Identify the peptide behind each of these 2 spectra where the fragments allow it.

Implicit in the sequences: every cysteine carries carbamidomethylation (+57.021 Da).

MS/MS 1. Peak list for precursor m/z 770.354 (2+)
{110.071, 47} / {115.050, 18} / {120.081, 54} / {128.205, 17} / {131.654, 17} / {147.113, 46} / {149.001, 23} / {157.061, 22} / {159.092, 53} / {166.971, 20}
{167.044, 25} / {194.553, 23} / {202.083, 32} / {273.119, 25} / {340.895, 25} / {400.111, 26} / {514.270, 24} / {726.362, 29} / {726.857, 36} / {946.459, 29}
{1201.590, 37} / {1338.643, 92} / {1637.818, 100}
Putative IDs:
#1 NSIAM(ox)QEQMLACK [0.55]
#2 NSIAMQEQM(ox)LACK [0.05]
The site of the modification is ambiguous.
Peak labels (top candidate): {"1338.643": "y11+", "147.113": "y1+", "202.083": "b2+"}

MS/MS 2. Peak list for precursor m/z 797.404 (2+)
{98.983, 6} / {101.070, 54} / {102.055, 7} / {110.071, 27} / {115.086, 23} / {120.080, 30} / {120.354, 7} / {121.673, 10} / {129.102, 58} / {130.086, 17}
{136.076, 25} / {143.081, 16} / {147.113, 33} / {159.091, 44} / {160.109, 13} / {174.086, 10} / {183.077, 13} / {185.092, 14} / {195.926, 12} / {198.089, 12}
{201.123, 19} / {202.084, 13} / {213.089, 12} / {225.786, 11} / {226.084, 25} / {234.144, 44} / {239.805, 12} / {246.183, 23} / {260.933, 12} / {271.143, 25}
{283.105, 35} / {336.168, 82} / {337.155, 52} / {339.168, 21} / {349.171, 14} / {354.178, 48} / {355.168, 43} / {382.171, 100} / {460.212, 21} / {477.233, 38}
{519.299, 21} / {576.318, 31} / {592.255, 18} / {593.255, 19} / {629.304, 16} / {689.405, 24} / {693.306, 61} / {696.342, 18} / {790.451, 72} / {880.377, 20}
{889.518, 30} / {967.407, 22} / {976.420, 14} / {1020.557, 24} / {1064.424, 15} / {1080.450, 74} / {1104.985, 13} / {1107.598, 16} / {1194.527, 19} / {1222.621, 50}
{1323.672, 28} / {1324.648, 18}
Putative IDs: unknown

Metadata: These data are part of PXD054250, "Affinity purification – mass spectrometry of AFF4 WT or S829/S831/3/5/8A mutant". Taxon: Homo sapiens. Cleavage enzyme: trypsin. Instrument | Orbitrap Fusion Lumos. Note that fragments of known charge are reported as if singly charged.